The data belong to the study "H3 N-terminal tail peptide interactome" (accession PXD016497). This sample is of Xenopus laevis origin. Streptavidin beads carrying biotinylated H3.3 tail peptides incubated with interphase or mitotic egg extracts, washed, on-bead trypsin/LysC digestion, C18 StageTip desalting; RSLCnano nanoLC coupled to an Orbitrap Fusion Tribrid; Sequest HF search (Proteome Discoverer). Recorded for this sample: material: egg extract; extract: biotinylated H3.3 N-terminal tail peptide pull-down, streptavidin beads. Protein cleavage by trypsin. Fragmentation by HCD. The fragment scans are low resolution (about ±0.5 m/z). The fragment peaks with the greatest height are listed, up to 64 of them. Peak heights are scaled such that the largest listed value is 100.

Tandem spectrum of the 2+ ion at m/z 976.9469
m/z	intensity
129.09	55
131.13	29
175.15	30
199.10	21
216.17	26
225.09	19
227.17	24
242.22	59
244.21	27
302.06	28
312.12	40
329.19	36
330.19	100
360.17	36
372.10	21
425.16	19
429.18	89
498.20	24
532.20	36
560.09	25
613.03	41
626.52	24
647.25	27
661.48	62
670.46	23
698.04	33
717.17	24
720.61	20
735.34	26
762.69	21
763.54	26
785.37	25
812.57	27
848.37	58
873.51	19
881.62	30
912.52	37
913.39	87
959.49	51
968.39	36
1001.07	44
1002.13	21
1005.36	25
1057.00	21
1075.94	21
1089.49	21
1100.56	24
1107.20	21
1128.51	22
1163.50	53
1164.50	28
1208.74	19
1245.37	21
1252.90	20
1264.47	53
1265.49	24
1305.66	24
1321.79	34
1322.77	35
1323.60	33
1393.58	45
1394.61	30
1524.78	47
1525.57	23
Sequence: [Acetyl]-SSLVMETGTTEKDGDNAR (very high)
Modified residues: acetylation on the N-terminus
Cleavages seen: 11 of 17
Protein match: Uridine-cytidine kinase (uckl1.L, A0A8J1KLM3)
Observed mass: 1951.879 Da
Order not fixed by the main ion series: S2-L3, G8-T9, T10-K12, G14-D15, N16-A17
Fragment assignments: 175.15 y(1), 199.10 b(2)-H2O, 302.06 a(3), 312.12 b(3)-H2O, 330.19 b(3), 360.17 y(3), 429.18 b(4), 532.20 y(5), 647.25 y(6), 812.57 y(15) 2+, 912.52 y(17) 2+, 968.39 p-H2O 2+, 1005.36 y(9), 1089.49 y(10)-NH3, 1163.50 y(11), 1164.50 y(11) M+1, 1264.47 y(12), 1265.49 y(12) M+1, 1393.58 y(13), 1394.61 y(13) M+1, 1524.78 y(14)